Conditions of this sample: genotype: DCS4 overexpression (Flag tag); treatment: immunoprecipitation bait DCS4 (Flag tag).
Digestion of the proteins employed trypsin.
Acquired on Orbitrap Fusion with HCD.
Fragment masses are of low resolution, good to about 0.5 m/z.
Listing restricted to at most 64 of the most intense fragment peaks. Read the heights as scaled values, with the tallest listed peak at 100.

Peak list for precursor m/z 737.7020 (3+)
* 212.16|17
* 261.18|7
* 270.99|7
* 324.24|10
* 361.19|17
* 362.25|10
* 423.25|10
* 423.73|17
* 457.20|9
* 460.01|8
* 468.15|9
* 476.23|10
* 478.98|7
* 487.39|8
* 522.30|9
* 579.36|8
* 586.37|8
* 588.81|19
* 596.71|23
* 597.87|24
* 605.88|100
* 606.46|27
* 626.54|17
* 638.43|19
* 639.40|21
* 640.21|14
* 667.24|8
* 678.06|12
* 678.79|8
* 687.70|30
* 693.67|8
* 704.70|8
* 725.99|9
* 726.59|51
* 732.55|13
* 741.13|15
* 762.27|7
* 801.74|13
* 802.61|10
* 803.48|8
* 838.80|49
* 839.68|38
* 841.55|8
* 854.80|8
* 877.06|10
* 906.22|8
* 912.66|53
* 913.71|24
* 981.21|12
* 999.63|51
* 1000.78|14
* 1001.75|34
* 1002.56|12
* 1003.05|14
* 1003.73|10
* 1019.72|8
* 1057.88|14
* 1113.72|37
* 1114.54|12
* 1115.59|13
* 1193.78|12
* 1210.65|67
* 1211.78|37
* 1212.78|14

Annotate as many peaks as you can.
361.19 [y3], 476.23 [y4], 605.88 [y11++], 626.54 [b6], 639.40 [y5], 687.70 [y12++], 726.59 [y6], 838.80 [b8], 912.66 [y8], 913.71 [y8 13C], 999.63 [y9], 1000.78 [y9 13C], 1001.75 [b9], 1002.56 [b9 13C], 1113.72 [y10], 1114.54 [y10 13C], 1210.65 [y11], 1211.78 [y11 13C]

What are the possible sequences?
VTSKPILVYPNSGESYDADR - confident, 99%

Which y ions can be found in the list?
y3, y4, y5, y6, y8, y9, y10, y11 and y12.

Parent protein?
Homocysteine S-methyltransferase 2 (HMT-2, Q9M1W4), residues 261 to 280; the same sequence is also encoded elsewhere (other genes: 3).